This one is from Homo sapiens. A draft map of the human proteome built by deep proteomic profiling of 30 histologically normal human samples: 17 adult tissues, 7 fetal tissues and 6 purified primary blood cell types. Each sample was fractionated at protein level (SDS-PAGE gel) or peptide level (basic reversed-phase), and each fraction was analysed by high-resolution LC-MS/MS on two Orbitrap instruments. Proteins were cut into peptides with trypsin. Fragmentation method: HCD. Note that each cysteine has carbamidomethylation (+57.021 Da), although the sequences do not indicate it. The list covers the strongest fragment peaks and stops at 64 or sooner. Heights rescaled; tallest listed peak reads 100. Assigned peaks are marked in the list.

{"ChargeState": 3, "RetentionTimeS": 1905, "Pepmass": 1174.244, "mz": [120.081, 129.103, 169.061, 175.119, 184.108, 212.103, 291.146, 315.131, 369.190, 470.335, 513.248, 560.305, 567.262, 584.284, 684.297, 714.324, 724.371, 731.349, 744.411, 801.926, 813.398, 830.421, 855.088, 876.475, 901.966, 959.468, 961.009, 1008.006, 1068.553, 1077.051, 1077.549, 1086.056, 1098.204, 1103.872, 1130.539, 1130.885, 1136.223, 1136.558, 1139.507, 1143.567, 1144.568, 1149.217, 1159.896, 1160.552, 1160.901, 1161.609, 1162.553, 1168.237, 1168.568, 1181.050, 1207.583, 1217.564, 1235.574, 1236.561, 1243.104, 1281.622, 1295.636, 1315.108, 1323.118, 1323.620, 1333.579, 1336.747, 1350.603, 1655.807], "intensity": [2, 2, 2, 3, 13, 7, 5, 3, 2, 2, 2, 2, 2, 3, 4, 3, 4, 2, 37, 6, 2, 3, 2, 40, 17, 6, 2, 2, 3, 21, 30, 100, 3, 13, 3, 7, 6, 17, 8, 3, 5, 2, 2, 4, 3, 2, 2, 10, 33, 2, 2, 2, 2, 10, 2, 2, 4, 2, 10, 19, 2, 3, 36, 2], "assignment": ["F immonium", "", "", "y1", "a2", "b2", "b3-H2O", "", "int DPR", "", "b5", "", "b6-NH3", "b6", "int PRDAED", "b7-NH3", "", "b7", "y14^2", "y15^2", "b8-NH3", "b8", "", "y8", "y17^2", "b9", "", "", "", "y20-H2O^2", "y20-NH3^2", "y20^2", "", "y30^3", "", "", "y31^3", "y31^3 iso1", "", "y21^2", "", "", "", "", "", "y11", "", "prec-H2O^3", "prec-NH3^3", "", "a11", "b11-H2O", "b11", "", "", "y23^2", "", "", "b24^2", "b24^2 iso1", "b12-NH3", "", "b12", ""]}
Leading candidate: NPPGFAFVEFEDPRDAEDAVRGLDGKVICGSR (0.90)
Calculated mass: 3519.6841 Da
Backbone bonds with an ion: 15 of 31
From protein: Serine/arginine-rich splicing factor 7 (SRSF7, Q16629)
Location: 45-76
Precursor neutral mass: 3519.710 Da